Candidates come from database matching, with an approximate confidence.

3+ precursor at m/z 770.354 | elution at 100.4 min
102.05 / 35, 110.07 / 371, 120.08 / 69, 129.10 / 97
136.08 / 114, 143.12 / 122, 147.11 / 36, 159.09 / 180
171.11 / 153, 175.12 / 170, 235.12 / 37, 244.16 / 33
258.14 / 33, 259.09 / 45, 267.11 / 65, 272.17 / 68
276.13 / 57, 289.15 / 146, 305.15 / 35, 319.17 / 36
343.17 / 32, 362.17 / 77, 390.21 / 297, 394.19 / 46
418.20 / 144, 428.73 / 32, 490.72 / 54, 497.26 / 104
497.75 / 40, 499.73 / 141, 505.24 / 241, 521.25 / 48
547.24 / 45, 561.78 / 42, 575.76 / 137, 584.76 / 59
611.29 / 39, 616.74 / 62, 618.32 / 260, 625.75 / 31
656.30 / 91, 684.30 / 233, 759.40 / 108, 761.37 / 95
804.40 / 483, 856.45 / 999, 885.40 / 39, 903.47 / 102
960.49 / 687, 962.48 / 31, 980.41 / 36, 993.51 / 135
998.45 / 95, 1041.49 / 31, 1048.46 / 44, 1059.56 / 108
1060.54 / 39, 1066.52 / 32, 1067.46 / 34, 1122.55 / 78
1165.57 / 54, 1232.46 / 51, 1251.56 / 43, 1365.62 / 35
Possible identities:
1. VASEQSSHATC[+47.9847]TVGVWIDAGSR	highly likely
PTMs: trioxidation on C11; Calculated monoisotopic mass: 2308.0390 Da; Intensity explained: 51%; Cleavages seen: 12 of 21; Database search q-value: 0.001; Source protein: Cytochrome b-c1 complex subunit 1, mitochondrial (Uqcrc1, Q9CZ13); Location: 59-80; Precursor neutral mass: 2308.040 Da; Stretches of unproven order: V1-A2, E4-T10, C11-T12, G20-S21
Explained peaks:
  960.49 y9+
  804.40 y7+
  110.07 immonium H
  390.21 y4+
  618.32 y6+
  505.24 y5+
  159.09 immonium W
  175.12 y1+
  171.11 b2+
  499.73 b10++
  143.12 a2+
  1059.56 y10+
  903.47 y8+
  998.45 b10+
  656.30 y12++
  616.74 b12-H2O++
  490.72 b10-H2O++
  394.19 y7-NH3++
  319.17 y3+
  102.05 immonium E
  258.14 b3+
  625.75 b12++

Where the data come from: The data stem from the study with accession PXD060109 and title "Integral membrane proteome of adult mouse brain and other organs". organism=Mus musculus. Membrane preparations extracted with 100 mM Na2CO3 pH 11, pellets solubilized in ComplexioLyte91, short SDS-PAGE, in-gel tryptic digestion; nanoLC C18 reversed-phase, LTQ Orbitrap XL (also Q Exactive HF-X), label-free quantification. Sample details: genotype: wild type; material: heart; extract: integral membrane fraction (carbonate-extracted); time: adult. Digestion enzyme: trypsin.